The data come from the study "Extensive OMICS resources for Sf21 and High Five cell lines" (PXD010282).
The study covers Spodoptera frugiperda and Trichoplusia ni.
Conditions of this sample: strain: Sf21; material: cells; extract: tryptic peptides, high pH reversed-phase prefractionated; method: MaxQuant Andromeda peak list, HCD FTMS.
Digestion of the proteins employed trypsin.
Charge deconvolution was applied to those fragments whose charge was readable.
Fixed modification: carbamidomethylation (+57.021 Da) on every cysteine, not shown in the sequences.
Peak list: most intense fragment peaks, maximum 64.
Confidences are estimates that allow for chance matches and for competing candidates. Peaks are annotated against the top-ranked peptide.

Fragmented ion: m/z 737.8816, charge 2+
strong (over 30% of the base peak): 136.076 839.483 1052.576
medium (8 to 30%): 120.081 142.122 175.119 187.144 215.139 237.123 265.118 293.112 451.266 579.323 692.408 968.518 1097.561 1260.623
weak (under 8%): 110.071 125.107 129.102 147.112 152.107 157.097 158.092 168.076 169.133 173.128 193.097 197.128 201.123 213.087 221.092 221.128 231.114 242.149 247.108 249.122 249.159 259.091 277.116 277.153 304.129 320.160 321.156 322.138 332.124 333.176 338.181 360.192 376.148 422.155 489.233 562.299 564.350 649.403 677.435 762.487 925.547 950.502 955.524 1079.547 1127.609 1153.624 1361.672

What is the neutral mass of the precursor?
1473.749 Da [(m/z − 1.00728) × 2].

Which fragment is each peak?
* 175.119 = y1
* 338.181 = y2
* 451.266 = y3
* 579.323 = y4
* 692.408 = y5
* 839.483 = y6
* 968.518 = y7
* 1097.561 = y8
* 1260.623 = y9
* 1361.672 = y10
* 215.139 = b2
* 158.092 = y1-17
* 321.156 = y2-17
* 562.299 = y4-17
* 950.502 = y7-18
* 1079.547 = y8-18
* 197.128 = b2-18
* 360.192 = b3-18
* 489.233 = b4-18
* 187.144 = a2
* 237.123 = int TY-28
* 242.149 = int IQ
* 247.108 = int TY-18
* 249.122 = int EF-28
* 249.159 = int LY-28
* 259.091 = int EE
* 265.118 = int TY
* 277.116 = int EF
* 277.153 = int LY
* 293.112 = int YE
* 422.155 = int YEE
* 120.081 = immonium F
* 136.076 = immonium Y

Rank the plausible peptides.
LTYEEFIQLYR (99%)

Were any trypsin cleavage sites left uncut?
There are none.

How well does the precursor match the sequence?
With a calculated m/z of 737.8825, the error comes to -1.2 ppm.

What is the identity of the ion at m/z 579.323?
Identity of m/z 579.323: y4 - the last 4 residues (QLYR), charge 1+.